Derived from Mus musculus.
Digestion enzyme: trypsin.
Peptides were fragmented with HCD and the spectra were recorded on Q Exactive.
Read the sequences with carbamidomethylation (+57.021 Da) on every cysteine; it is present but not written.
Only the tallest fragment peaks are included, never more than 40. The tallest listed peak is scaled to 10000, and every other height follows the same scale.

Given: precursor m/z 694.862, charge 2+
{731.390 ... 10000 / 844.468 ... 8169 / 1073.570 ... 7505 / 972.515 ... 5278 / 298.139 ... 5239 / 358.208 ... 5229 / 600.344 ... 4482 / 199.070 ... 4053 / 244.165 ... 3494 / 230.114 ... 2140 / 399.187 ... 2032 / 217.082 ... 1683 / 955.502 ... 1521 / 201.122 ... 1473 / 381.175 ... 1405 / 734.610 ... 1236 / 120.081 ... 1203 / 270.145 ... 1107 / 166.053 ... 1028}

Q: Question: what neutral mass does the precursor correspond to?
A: Multiplying (m/z − 1.00728) by 2 gives a neutral mass of 1387.709 Da.

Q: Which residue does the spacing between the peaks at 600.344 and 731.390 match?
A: The separation is 131.046, consistent with methionine (M) at residue mass 131.040.

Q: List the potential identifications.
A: ESVTQIMK(+114.04)NPK (0.98)

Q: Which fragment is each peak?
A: 199.070 b2-18, 201.122 internal VT, 217.082 b2, 230.114 internal TQ, 244.165 y2, 298.139 b3-18, 358.208 y3, 399.187 b4-18, 600.344 y4, 731.390 y5, 844.468 y6, 955.502 y7-17, 972.515 y7, 1073.570 y8

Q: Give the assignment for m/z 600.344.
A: The signal at m/z 600.344 is annotated y4: the last 4 residues (KNPK), charge 1+.

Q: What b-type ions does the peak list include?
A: b2.